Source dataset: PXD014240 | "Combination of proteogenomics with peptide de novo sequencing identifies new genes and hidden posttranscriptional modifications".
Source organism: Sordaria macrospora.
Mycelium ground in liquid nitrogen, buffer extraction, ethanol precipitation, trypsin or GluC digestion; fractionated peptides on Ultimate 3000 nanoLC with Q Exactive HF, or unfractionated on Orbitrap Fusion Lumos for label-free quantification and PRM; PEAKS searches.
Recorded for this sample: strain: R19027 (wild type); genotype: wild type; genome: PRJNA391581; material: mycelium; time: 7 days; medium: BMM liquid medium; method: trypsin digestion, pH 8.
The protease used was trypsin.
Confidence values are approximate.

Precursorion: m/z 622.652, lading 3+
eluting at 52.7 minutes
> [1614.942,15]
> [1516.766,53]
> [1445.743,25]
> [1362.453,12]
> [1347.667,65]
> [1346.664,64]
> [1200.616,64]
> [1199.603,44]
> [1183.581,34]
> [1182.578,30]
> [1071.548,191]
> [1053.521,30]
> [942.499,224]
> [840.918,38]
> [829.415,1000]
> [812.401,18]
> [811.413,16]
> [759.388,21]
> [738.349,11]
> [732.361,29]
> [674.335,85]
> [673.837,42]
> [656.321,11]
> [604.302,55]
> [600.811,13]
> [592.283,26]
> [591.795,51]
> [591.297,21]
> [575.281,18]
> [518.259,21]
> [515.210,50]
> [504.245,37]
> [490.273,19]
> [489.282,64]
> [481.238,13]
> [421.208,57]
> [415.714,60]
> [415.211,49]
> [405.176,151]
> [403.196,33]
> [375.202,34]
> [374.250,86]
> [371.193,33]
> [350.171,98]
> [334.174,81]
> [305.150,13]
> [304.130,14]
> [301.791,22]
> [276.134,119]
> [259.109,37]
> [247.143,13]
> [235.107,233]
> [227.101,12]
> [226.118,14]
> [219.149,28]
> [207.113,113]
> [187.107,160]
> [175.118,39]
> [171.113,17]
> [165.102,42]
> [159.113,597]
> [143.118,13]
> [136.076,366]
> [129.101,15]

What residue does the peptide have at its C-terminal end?
R (arginine).

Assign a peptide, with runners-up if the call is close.
* SVYAVFQELPQDDKAR (confidence 99%)

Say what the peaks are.
mz,ion
175.118,y1 +R
374.250,y3 +KA
489.282,y4 +D
604.302,y5 +D
732.361,y6 +Q
829.415,y7 +P
415.211,y7++
942.499,y8 +L
1071.548,y9 +E
1199.603,y10 +Q
1346.664,y11 +F
673.837,y11++
1445.743,y12 +V
1516.766,y13 +A
187.107,b2 +SV
350.171,b3 +Y
421.208,b4 +A
1053.521,y9-H2O
1182.578,y10-NH3
591.297,y10-H2O++
591.795,y10-NH3++
403.196,b4-H2O
159.113,a2
143.118,AV-CO internal
171.113,AV internal
207.113,YA-CO internal
219.149,VF-CO internal
226.118,PQ internal
235.107,YA internal
247.143,VF internal
276.134,FQ internal
334.174,VYA internal
371.193,QEL internal
375.202,VFQ internal
405.176,FQE internal
504.245,VFQE internal
518.259,FQEL internal
136.076,Y immonium
1183.581,y10-NH3 iso1
1200.616,y10 iso1
1347.667,y11 iso1

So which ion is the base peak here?
m/z 829.415 is labelled y7, which refers to the last 7 residues (PQDDKAR), charge 1+.